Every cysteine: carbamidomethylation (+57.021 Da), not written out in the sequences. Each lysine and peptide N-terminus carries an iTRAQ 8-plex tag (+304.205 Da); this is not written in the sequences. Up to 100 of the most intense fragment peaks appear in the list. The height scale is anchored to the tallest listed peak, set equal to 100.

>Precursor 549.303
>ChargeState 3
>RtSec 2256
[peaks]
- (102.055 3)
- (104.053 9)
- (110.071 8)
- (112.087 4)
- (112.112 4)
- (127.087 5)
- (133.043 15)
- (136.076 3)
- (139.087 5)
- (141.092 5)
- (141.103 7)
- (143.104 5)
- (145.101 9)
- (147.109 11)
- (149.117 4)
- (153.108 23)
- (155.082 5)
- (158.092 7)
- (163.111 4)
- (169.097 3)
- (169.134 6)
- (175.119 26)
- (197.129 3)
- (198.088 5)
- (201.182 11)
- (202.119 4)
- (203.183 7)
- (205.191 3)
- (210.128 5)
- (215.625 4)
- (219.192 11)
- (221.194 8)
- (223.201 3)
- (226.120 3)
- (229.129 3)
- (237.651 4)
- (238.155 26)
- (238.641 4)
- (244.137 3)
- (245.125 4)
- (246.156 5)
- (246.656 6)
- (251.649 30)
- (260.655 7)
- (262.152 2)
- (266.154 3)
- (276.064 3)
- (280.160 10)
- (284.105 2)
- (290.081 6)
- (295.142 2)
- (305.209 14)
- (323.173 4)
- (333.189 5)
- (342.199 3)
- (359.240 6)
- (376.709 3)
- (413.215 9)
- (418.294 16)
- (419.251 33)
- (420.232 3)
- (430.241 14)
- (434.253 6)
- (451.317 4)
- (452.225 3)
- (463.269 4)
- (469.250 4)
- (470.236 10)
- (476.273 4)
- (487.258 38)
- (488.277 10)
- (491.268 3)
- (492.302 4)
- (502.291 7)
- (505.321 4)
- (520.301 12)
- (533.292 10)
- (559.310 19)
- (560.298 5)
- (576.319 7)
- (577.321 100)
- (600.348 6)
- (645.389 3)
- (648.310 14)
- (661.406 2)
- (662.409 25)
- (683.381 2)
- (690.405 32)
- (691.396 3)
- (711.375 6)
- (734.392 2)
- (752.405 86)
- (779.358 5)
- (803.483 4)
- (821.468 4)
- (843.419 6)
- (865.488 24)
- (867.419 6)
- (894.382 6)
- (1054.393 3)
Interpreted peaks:
* 175.119 = y1 +R
* 262.152 = y2 +S
* 333.189 = y3 +A
* 430.241 = y4 +P
* 215.625 = y4 2+
* 487.258 = y5 +G
* 244.137 = y5 2+
* 600.348 = y6 +I
* 683.381 = y7 +T[Dehydrated]
* 342.199 = y7 2+
* 843.419 = y8 +C
* 419.251 = b1 +N
* 520.301 = b2 +T
* 577.321 = b3 +G
* 690.405 = b4 +I
* 803.483 = b5 +I
* 158.092 = y1-NH3
* 245.125 = y2-NH3
* 413.215 = y4-NH3
* 469.250 = y5-H2O
* 470.236 = y5-NH3
* 502.291 = b2-H2O
* 559.310 = b3-H2O
* 560.298 = b3-NH3
* 492.302 = a2
* 226.120 = int(GPA)
* 112.087 = imm. R-NH3
* 133.043 = imm. C(cam)
Proposed sequence: NTGIICT[Dehydrated]IGPASR (very likely, 90%)
Modifications: dehydration on T7
Chemical formula: C63[13C]7H120N21[15N]O21S
Theoretical neutral mass: 1644.8924 Da
Bond coverage: 12 of 12
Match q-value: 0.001
Protein: Pyruvate kinase (PKM, A0A452ET82)
Species: Capra hircus
Order not fixed by the main ion series: none

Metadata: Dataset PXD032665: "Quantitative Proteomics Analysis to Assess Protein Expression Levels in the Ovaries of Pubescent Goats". Sampled organism(s): Capra hircus. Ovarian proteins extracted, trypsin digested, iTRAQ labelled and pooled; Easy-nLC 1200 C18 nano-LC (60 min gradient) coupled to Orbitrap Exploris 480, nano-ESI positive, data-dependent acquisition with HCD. Experimental condition: strain: Anhui white goat; material: ovary; itraq mix: prepubertal and pubertal ovaries. The digestion used trypsin.